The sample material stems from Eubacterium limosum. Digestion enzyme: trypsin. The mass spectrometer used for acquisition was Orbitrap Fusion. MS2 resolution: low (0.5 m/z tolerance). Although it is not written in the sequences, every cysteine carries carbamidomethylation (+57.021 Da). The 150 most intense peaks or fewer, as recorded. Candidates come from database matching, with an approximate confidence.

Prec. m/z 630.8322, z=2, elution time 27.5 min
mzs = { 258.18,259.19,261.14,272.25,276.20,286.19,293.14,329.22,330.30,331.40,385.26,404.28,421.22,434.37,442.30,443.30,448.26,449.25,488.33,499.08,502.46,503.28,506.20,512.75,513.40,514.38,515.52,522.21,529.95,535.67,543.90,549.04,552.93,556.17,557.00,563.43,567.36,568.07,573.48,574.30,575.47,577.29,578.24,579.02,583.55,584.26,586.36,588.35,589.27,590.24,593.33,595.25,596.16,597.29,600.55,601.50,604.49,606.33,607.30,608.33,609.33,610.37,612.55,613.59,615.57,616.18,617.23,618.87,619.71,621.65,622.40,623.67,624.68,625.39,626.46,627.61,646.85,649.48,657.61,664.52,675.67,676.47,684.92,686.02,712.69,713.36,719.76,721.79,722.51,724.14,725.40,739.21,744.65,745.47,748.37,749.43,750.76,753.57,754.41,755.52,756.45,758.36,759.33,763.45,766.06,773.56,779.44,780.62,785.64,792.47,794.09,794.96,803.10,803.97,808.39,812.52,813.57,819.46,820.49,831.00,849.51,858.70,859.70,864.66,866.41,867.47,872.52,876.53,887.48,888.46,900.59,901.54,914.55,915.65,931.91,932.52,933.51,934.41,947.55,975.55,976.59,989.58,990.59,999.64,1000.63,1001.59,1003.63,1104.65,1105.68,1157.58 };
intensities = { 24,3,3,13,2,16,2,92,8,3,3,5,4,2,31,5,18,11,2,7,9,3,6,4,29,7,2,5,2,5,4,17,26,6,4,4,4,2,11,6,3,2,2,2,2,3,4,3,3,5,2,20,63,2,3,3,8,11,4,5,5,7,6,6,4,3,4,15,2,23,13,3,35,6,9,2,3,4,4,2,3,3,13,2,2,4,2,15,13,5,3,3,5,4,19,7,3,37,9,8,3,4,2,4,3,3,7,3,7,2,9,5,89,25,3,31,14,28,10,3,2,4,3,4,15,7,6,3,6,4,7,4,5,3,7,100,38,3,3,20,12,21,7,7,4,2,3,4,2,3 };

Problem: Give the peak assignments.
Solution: 272.25 y(2) +PR | 329.22 y(3) +G | 442.30 y(4) +L | 513.40 y(5) +A | 626.46 y(6) +I | 812.52 y(8) +GE | 975.55 y(9) +Y | 1104.65 y(10) +E | 552.93 y(10)(2+) | 286.19 b(3) +GVE | 449.25 b(4) +Y | 506.20 b(5) +G | 748.37 b(7) +EI | 819.46 b(8) +A | 932.52 b(9) +L | 989.58 b(10) +G | 914.55 b(9)-H2O | 258.18 a(3) | 421.22 a(4) | 443.30 y(4)+i | 514.38 y(5)+i | 627.61 y(6)+i | 749.43 b(7)+i | 813.57 y(8)+i | 820.49 b(8)+i | 915.65 b(9)-H2O+i | 933.51 b(9)+i | 976.59 y(9)+i | 990.59 b(10)+i | 1105.68 y(10)+i

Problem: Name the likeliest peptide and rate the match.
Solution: GVEYGEIALGPR
P(correct): 99%
Lower-ranked matches: none in contention

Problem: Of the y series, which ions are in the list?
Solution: y2, y3, y4, y5, y6, y8, y9 and y10.

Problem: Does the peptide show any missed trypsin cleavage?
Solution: Missed sites: 0.

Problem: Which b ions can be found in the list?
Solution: b3, b4, b5, b7, b8, b9 and b10.

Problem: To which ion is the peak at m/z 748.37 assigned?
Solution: The signal at m/z 748.37 is annotated b(7): the first 7 residues (GVEYGEI), charge 1+.